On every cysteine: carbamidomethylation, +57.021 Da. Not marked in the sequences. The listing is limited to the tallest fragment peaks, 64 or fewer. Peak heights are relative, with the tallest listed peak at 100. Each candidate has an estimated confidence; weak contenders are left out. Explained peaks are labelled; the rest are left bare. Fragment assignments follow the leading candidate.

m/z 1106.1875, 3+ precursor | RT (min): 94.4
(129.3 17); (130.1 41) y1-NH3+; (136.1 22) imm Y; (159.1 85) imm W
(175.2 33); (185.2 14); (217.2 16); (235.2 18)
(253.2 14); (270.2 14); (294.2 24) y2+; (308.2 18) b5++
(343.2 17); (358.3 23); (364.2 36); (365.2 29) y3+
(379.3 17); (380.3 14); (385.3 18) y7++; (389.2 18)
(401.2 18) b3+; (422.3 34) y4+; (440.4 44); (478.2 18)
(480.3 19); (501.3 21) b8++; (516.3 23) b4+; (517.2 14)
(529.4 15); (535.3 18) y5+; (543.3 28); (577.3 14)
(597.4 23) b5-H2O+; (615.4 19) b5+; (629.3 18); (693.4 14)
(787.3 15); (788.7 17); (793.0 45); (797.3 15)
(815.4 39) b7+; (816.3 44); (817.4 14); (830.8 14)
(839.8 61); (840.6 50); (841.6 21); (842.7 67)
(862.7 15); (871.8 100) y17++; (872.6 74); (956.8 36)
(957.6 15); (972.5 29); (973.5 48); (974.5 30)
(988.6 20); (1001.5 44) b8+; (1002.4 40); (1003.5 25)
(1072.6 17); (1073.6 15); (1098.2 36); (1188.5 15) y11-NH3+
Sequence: REDDVSLWWSEATPPLATGSGYEYALGAM(+15.99)K, 90%
Monoisotopic mass: 3315.5394 Da | Precursor error: +0.4 ppm | Explained intensity: 33% | Cleavages seen: 11 of 29 | Protein's organism: Salmonella phage | Precursor neutral mass: 3315.541 Da | Order not shown by the fragments: R1-D3, S6-L7, W9-T13, P14-E23, Y24-A25, M29-K30

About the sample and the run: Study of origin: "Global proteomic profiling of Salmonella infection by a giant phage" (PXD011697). Sample species: Salmonella phage SPN3US. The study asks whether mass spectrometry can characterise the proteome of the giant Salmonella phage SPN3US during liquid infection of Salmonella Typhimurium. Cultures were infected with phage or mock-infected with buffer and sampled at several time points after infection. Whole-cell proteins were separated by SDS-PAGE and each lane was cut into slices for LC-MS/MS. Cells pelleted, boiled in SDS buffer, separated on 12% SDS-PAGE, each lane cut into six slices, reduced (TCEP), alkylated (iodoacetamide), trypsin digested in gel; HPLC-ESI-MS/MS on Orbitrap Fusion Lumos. The sample: material: cells; medium: M9CA medium with glucose. enzyme=trypsin. For these measurements the instrument was Orbitrap Fusion Lumos. MS2 resolution: low (0.5 m/z tolerance).